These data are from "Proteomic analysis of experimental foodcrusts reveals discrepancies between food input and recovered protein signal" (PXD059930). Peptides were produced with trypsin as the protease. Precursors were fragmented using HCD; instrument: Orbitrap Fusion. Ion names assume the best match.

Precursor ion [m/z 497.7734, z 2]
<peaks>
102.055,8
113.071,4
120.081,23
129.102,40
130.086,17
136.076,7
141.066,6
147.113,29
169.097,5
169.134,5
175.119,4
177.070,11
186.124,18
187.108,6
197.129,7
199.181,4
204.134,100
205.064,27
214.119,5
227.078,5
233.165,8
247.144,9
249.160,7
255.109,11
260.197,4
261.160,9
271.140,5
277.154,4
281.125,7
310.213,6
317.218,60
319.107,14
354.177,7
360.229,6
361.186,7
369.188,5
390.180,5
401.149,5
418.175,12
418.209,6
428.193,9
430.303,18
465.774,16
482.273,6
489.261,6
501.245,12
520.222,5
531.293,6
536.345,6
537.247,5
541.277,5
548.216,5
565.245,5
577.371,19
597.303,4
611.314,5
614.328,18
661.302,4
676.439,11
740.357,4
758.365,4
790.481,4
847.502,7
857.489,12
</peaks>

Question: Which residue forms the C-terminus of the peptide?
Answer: K = lysine.

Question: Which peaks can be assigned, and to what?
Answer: 147.11 -> y(1); 204.13 -> y(2); 317.22 -> y(3); 430.30 -> y(4); 577.37 -> y(5); 676.44 -> y(6); 790.48 -> y(7); 847.50 -> y(8); 205.06 -> b(2); 319.11 -> b(3); 418.18 -> b(4); 565.25 -> b(5); 129.10 -> y(1)-H2O; 130.09 -> y(1)-NH3; 186.12 -> y(2)-H2O; 187.11 -> y(2)-NH3; 141.07 -> b(2)-CH4SO; 255.11 -> b(3)-CH4SO; 354.18 -> b(4)-CH4SO; 401.15 -> b(4)-NH3; 501.25 -> b(5)-CH4SO; 548.22 -> b(5)-NH3; 614.33 -> b(6)-CH4SO; 661.30 -> b(6)-NH3; 177.07 -> a(2); 390.18 -> a(4); 537.25 -> a(5); 465.77 -> prec-CH4SO++; 489.26 -> prec-NH3++; 214.12 -> int NV; 233.17 -> int FI-CO; 247.14 -> int VF; 261.16 -> int FI; 271.14 -> int GNV; 360.23 -> int VFI; 361.19 -> int NVF; 418.21 -> int GNVF; 120.08 -> immonium F

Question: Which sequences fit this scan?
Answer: M[+15.9949]GNVFIIGK
Assignment confidence: 99%